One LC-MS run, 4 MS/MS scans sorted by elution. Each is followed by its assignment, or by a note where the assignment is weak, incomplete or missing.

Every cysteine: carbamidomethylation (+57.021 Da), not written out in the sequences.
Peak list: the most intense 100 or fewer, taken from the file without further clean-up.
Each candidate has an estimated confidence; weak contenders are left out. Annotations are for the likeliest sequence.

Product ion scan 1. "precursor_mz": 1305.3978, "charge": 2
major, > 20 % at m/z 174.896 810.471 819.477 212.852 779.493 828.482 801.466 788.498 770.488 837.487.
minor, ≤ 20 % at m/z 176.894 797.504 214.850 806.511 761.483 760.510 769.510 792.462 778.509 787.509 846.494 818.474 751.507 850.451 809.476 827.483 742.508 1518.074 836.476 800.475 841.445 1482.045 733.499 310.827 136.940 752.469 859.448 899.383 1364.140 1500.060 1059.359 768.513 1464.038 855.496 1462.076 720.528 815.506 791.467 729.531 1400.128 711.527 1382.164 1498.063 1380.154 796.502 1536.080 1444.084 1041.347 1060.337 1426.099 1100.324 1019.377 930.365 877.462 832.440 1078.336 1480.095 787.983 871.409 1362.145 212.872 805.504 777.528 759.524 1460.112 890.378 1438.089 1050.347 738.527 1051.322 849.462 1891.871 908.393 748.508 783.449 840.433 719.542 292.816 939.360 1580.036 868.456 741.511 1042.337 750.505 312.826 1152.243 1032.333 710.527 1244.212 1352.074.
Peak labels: -
Peptide: unidentified

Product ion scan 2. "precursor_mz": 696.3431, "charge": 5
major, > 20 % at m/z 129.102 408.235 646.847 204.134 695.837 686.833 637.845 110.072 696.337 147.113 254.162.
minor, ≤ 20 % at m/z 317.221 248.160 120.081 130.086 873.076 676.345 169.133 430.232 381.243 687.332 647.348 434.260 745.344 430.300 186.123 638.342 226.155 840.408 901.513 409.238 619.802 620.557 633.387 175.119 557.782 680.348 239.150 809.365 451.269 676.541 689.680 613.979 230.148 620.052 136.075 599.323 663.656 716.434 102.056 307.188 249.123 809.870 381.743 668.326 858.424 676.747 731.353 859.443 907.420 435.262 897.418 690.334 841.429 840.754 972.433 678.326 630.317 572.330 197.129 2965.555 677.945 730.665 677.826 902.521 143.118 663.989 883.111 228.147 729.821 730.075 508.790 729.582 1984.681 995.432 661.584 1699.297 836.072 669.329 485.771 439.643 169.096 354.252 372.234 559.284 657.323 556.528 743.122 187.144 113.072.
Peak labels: -
Peptide: no peptide assigned

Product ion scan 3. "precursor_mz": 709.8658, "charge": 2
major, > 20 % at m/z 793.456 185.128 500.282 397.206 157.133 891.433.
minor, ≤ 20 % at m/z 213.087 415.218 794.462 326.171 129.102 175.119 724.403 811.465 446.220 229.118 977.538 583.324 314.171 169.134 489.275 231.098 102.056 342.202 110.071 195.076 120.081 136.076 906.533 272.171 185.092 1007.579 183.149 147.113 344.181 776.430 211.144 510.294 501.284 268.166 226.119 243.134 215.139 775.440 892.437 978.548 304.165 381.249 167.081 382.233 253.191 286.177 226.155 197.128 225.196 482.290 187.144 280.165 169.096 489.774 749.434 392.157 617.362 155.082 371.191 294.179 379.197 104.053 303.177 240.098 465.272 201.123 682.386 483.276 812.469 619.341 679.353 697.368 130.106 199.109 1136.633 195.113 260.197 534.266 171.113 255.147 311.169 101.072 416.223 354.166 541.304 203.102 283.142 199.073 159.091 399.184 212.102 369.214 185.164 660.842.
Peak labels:
  102.056 imm. E
  157.133 a2
  169.134 internal-PV-CO
  175.119 y1
  183.149 internal-IP-CO
  185.128 b2
  187.144 internal-TI-CO
  197.128 internal-PV
  201.123 internal-VE-CO
  203.102 internal-ET-CO
  211.144 internal-IP
  213.087 internal-ET-H2O
  215.139 internal-TI
  229.118 internal-VE
  231.098 internal-ET
  243.134 internal-LE
  286.177 a3
  304.165 y2
  314.171 b3
  326.171 internal-PVE
  344.181 internal-LET
  392.157 internal-PIT[+79.9663]
  397.206 b4-H2O
  415.218 b4
  416.223 b4 M+1
  446.220 y7^2
  500.282 y4
  501.284 y4 M+1
  510.294 b5-H2O
  583.324 y5-H3PO4
  793.456 y7-H3PO4
  794.462 y7-H3PO4 M+1
  891.433 y7
  892.437 y7 M+1
  906.533 y8-H3PO4
  1007.579 y9-H3PO4
  1136.633 y10-H3PO4
Peptide: ALETIPIT[+79.9663]PVER
Conf.: 0.95
Calculated monoisotopic mass: 1417.7218 Da

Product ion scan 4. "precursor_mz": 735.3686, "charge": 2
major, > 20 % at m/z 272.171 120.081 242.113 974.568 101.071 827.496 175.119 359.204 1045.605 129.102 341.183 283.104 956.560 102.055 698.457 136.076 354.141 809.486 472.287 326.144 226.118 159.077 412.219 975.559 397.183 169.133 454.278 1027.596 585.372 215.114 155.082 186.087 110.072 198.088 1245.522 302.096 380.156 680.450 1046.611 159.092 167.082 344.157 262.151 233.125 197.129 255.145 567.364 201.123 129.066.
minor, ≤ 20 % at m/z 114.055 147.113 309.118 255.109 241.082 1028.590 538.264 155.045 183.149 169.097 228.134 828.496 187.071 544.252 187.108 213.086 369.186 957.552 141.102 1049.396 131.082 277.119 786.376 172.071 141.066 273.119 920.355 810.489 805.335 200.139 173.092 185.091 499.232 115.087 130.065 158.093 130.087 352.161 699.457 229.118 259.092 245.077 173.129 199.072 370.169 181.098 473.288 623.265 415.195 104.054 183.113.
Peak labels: -
Peptide: none found

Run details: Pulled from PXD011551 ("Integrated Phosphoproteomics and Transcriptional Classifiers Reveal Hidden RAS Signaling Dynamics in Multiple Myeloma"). The sample was obtained from Homo sapiens. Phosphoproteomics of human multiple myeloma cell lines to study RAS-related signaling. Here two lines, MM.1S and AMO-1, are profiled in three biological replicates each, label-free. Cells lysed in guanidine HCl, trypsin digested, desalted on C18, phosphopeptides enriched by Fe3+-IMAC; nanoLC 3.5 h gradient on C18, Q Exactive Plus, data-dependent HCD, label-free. Recorded for this sample: health: multiple myeloma; strain: AMO-1; extract: phosphopeptide enrichment (Fe3+-IMAC). Proteolysis was carried out with trypsin. How were the spectra acquired? On Q Exactive Plus, using HCD.